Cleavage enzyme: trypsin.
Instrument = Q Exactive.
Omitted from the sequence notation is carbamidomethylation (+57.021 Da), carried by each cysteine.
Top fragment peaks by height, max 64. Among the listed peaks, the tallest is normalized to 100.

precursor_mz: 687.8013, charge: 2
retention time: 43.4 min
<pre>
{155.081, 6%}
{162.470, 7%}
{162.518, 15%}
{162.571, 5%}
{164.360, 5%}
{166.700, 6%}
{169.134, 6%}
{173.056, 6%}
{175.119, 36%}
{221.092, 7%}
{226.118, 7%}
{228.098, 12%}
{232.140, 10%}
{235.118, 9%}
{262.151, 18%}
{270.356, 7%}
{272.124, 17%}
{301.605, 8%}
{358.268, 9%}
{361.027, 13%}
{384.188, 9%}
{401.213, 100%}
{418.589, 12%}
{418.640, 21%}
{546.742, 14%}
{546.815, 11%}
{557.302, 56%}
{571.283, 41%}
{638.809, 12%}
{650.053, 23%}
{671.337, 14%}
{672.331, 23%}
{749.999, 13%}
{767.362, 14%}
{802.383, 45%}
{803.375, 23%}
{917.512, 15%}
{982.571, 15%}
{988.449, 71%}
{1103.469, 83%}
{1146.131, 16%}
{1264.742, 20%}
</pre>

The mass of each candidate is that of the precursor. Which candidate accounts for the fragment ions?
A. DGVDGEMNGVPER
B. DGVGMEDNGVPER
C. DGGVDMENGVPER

Choice A, DGVDGEMNGVPER.

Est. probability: 0.99
Explained peaks:
- y1, 175.12
- y3, 401.21
- y5, 557.30
- y6, 671.34
- y7, 802.38
- y9, 988.45
- y10, 1103.47
- b2, 173.06
- b3, 272.12
- y3-NH3, 384.19